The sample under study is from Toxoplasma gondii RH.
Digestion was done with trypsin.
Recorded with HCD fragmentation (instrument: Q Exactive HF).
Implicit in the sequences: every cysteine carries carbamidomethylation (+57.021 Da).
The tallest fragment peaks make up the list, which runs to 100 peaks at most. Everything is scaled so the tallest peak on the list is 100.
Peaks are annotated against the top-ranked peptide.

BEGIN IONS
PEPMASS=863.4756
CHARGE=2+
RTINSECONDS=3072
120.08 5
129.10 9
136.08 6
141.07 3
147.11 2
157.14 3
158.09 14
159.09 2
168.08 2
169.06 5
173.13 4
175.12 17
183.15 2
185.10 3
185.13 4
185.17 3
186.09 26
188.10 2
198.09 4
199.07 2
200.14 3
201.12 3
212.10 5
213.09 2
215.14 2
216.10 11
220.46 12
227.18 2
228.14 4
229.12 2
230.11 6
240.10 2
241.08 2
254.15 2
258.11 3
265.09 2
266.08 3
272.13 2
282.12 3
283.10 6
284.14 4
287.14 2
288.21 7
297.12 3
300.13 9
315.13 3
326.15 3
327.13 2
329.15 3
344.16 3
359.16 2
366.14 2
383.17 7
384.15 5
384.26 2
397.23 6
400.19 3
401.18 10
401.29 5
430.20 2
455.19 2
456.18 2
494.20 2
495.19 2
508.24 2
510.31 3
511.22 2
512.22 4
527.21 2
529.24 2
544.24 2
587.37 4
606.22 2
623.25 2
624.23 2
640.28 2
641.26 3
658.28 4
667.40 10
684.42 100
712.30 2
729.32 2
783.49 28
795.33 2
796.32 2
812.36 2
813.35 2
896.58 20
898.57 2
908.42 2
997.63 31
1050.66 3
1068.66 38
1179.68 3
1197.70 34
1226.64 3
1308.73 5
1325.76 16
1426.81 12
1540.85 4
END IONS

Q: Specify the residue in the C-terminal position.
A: Arginine [R].

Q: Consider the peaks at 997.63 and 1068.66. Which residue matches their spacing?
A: The observed gap, 71.03, agrees with the residue mass of alanine (A), 71.04.

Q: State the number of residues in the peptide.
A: 15 residues long.

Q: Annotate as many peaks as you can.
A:
mz,ion
175.12,y_1
288.21,y_2
401.29,y_3
587.37,y_4
684.42,y_5
783.49,y_6
896.58,y_7
997.63,y_8
1068.66,y_9
1197.70,y_10
1325.76,y_11
1426.81,y_12
1540.85,y_13
186.09,b_2
300.13,b_3
401.18,b_4
529.24,b_5
658.28,b_6
729.32,b_7
384.26,y_3-NH3
667.40,y_5-NH3
1050.66,y_9-H2O
1179.68,y_10-H2O
1308.73,y_11-NH3
168.08,b_2-H2O
169.06,b_2-NH3
282.12,b_3-H2O
283.10,b_3-NH3
383.17,b_4-H2O
384.15,b_4-NH3
511.22,b_5-H2O
512.22,b_5-NH3
640.28,b_6-H2O
641.26,b_6-NH3
712.30,b_7-NH3
812.36,b_8-H2O
158.09,a_2
272.13,a_3
188.10,internal NT-CO
198.09,internal NT-H2O
212.10,internal TQ-H2O
215.14,internal TL
216.10,internal NT
227.18,internal LL
230.11,internal TQ
240.10,internal QE-H2O
258.11,internal QE
284.14,internal PW
287.14,internal ANT
326.15,internal NTQ-H2O
329.15,internal QEA
344.16,internal NTQ
359.16,internal TQE
397.23,internal PWL
430.20,internal TQEA
510.31,internal PWLL
159.09,immonium W

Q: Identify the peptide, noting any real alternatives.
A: NANTQEATLVPWLLR (90%)

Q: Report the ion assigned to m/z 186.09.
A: m/z 186.09 is assigned as b_2, that is, the first 2 residues (NA), charge 1+.

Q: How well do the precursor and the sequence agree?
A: The computed m/z is 863.4678; the error is therefore +9.1 ppm.

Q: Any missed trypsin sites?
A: None.